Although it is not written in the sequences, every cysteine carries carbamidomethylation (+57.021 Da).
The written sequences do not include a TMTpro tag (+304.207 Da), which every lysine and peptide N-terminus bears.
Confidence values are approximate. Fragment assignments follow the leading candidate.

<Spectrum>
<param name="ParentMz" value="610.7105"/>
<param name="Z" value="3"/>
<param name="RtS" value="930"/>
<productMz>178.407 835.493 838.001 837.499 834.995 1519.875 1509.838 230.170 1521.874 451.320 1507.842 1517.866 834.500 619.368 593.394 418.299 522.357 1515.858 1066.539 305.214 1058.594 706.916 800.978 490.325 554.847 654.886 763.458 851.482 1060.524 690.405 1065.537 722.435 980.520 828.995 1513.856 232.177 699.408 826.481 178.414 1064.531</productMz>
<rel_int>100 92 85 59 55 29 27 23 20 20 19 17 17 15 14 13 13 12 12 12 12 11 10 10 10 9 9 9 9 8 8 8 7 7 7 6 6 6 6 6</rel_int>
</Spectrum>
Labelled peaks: 451.320 is y1 +K | 522.357 is y2 +A | 593.394 is y3 +A | 722.435 is y4 +E | 851.482 is y5 +E | 980.520 is y6 +E | 706.916 is y7++ +K | 418.299 is b1 +I | 490.325 is b3++ +KE | 554.847 is b4++ +E | 619.368 is b5++ +E | 654.886 is b6++ +A | 690.405 is b7++ +A | 305.214 is intact tag
Best candidate: IKEEEAAK, probability 0.99
Modified residues: only the fixed ones
Elemental formula: C63[13C]21H143N13[15N]6O24
Precursor mass error: +0.9 ppm
Intensity explained: 19%
Bonds covered: 7 of 7
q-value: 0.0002
Protein: DNA (cytosine-5)-methyltransferase 1 (DNMT1, P26358)
Location: 1608-1615
Neutral mass: 1829.110 Da
Stretches of unproven order: none

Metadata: Biological source: Homo sapiens. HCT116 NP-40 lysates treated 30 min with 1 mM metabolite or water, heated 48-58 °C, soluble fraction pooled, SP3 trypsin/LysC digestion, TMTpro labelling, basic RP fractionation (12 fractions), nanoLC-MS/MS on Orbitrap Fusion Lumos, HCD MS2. Conditions of this sample: strain: HCT116; material: cell lysate; extract: soluble fraction after 48-58 °C heat gradient; multiplexed treatments: water control, O-acetyl-ADP-ribose, ADP-ribose, nicotinamide, NAD, AMP (1 mM each). The proteins had been digested by trypsin. The peptide ions were fragmented by HCD; the mass spectrometer was Orbitrap Fusion Lumos.